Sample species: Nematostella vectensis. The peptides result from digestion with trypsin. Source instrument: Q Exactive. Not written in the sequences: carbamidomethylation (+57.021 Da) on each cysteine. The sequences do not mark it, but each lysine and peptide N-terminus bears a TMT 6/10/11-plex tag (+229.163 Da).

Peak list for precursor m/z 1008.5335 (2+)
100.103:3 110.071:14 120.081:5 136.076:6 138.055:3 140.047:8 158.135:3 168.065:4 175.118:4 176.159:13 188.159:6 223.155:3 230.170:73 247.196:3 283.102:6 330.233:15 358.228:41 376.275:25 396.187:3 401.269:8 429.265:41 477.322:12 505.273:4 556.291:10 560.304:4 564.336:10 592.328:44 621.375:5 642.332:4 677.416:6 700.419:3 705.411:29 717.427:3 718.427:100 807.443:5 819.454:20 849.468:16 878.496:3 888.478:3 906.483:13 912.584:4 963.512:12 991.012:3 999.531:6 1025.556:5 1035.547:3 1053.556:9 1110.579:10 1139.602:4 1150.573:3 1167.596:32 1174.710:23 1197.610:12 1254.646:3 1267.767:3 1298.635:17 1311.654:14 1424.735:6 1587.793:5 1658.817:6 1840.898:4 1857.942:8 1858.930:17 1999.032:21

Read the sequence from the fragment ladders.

The precursor sits at m/z 1008.5335 with charge 2+, so the neutral mass is 2015.052 Da.

Take water plus a proton (19.018) as the start and read the y series from the C-terminus:
y1 376.275: +357.257 = K(+229.16)
y2 477.322: +101.047 = T
y4 621.375: +144.053 = perhaps G + S (order unknown)
y5 718.427: +97.052 = P
y6 849.468: +131.041 = M
y7 963.512: +114.044 = N
y8 1110.579: +147.067 = F
y9 1197.610: +87.031 = S
y10 1311.654: +114.044 = N
y11 1424.735: +113.081 = L/I
y12 1587.793: +163.058 = Y
Last y ion to whole peptide (MH+): 428.27 = perhaps A + Q, after taking off the terminal +229.16 (order unknown)

The b series goes from the N-terminus, and its starting value is a proton (1.007):
b1 358.228: +357.221 = Q with the terminal +229.16
b2 429.265: +71.037 = A
b3 592.328: +163.063 = Y
b4 705.411: +113.083 = L/I
b5 819.454: +114.043 = N
b6 906.483: +87.029 = S
b7 1053.556: +147.073 = F
b8 1167.596: +114.040 = N
b9 1298.635: +131.039 = M

So far the sequence reads QAYLNSFNMP[144.053]TK, with masses in place of the unread parts. L = Leu or Ile.

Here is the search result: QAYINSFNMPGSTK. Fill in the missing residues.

GS accounts for the 144.053 gap (calc. 144.053).
The whole peptide comes to 2015.055 Da, against 2015.052 measured.

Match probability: 99%
Peak labels: y1 at 376.275, y2 at 477.322, y4 at 621.375, y5 at 718.427, y6 at 849.468, y7 at 963.512, y8 at 1110.579, y9 at 1197.610, y10 at 1311.654, y11 at 1424.735, y12 at 1587.793, b1 at 358.228, b2 at 429.265, b3 at 592.328, b4 at 705.411, b5 at 819.454, b6 at 906.483, b7 at 1053.556, b8 at 1167.596, b9 at 1298.635, y5-H2O at 700.419, b6-H2O at 888.478, b7-H2O at 1035.547, b8-NH3 at 1150.573, a1 at 330.233, a2 at 401.269, a3 at 564.336, a4 at 677.416, a6 at 878.496, a7 at 1025.556, a8 at 1139.602, p-H2O²⁺ at 999.531, imm. F at 120.081, imm. Y at 136.076, whole tag at 230.170